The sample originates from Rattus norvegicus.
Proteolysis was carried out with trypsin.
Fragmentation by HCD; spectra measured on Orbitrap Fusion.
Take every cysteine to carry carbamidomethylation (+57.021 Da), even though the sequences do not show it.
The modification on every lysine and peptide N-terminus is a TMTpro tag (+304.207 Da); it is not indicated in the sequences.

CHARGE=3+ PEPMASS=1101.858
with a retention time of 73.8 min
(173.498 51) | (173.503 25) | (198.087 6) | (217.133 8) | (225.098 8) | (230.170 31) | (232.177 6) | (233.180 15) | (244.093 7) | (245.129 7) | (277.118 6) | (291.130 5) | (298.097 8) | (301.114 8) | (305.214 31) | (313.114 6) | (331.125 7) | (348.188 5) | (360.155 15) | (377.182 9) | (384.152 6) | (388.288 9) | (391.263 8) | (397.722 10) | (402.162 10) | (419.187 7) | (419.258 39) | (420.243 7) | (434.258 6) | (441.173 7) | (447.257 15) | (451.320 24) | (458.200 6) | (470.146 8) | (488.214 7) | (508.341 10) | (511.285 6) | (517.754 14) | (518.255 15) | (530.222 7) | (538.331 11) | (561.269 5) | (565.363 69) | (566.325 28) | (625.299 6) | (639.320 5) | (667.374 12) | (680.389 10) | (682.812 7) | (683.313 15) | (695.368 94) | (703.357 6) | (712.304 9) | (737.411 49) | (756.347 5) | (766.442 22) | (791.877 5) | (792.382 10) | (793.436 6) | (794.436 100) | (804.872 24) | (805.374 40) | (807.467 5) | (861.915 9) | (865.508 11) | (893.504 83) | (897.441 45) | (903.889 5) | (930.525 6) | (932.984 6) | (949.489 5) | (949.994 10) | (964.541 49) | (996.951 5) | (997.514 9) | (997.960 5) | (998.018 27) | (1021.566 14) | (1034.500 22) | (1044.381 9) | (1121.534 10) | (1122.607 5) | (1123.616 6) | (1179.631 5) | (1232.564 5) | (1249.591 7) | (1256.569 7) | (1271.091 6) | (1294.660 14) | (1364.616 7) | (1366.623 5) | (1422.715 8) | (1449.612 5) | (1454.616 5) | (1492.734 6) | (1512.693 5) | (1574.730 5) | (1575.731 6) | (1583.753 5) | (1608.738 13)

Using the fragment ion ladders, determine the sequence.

Charge 3+ and m/z 1101.858 put the neutral mass of the precursor at 3302.552 Da.

Reading the y ions from the C-terminus, with water plus a proton (19.018) as the start:
y1 451.320: +432.302 = K(+304.21)
y2 508.341: +57.021 = G
y3 565.363: +57.022 = G
y4 680.389: +115.026 = D
y5 737.411: +57.022 = G
y6 897.441: +160.030 = C(+57.02)
y7 1034.500: +137.059 = H
y8 1121.534: +87.034 = S
y9 1249.591: +128.057 = Q
y10 1364.616: +115.025 = D
y12 1608.738: +244.122 = maybe F + P, or L/I + M; order not shown
How far from the last y ion to MH+? 1694.82 = an unassigned stretch

b ladder (N-terminus first), start = proton (1.007):
b1 419.258: +418.251 = N with the terminal +304.21
b2 566.325: +147.067 = F
b3 695.368: +129.043 = E
b4 794.436: +99.068 = V
b5 893.504: +99.068 = V
b6 964.541: +71.037 = A
b7 1021.566: +57.025 = G
b8 1122.607: +101.041 = T
b9 1179.631: +57.024 = G
b10 1294.660: +115.029 = D
b11 1422.715: +128.055 = Q

Between the cleavages of b 1422.715 and y 1608.738, by the precursor mass: 273.11 = maybe C(+57.02) + L/I, or S + W; order not shown

Sequence with mass gaps: NFEVVAGTGDQ[273.11][244.122]DQSHCGDGGK.

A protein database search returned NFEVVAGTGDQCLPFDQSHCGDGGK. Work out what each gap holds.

Gap 273.11 -> C(+57.02)L (273.115)
Gap 244.122 -> PF (244.121)
Its calculated mass is 3302.558 Da, and the precursor gives 3302.552.

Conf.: very strong, 99%
Ion assignments: b4 = 794.436; b3 = 695.368; b5 = 893.504; y3 = 565.363; y5 = 737.411; b6 = 964.541; y6 = 897.441; y12(2+) M+1 = 805.374; b1 = 419.258; whole tag = 305.214; b2 = 566.325; y12(2+) = 804.872; y1 = 451.320; y7 = 1034.500; a4 = 766.442; int(PFD) = 360.155; y7(2+) M+1 = 518.255; b10 = 1294.660; y7(2+) = 517.754; b7 = 1021.566; y12 = 1608.738; a3 = 667.374; a2 = 538.331; a5 = 865.508; y8 = 1121.534; y2 = 508.341; y4 = 680.389; int(TGDQ) = 402.162; int(PFDQSH) = 712.304; int(GDQ) = 301.114; int(SH) = 225.098; int(HC) = 298.097; a1 = 391.263; int(HCGD) = 470.146; int(PF-CO) = 217.133; b11 = 1422.715; y9 = 1249.591; int(PFDQ) = 488.214; int(PF) = 245.129; int(DQ) = 244.093; int(DQS) = 331.125; y10(2+) = 682.812; y10 = 1364.616; int(FE) = 277.118; b8 M+1 = 1123.616; y9(2+) = 625.299; int(DQS-H2O) = 313.114; y11(2+) = 756.347; y9-NH3 = 1232.564; y8(2+) = 561.269; b9 = 1179.631; b8 = 1122.607; y15-NH3(2+) = 996.951